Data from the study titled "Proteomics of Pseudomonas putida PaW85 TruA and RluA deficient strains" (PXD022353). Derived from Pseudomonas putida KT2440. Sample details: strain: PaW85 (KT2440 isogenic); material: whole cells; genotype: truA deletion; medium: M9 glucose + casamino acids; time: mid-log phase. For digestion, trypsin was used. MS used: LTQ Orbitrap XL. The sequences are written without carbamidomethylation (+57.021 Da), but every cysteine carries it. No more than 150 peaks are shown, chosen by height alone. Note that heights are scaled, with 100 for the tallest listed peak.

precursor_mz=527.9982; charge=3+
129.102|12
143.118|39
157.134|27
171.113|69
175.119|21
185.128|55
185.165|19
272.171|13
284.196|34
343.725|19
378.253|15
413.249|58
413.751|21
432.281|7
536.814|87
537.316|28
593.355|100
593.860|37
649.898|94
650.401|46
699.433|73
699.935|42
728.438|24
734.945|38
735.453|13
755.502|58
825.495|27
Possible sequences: {"LAVLLGITDKNLRR": "very high"}
Mods: none; Formula: C70H128N22O19; Calculated mass: 1580.9726 Da; Source protein: Carbamoyl phosphate synthase large chain (carB, Q88DU6); Residues: 502-515; Precursor neutral mass: 1580.973 Da; Residues whose order the peaks leave open: G6-D9, K10-R13
Explained peaks: 143.12 [int AV-CO], 157.13 [a2], 171.11 [int AV], 175.12 [y1], 185.13 [b2], 284.20 [b3], 343.73 [y5++], 536.81 [y9++], 537.32 [y9++ iso1], 593.36 [y10++], 593.86 [y10++ iso1], 649.90 [y11++], 650.40 [y11++ iso1], 699.43 [y12++], 699.94 [y12++ iso1], 734.95 [y13++], 735.45 [y13++ iso1]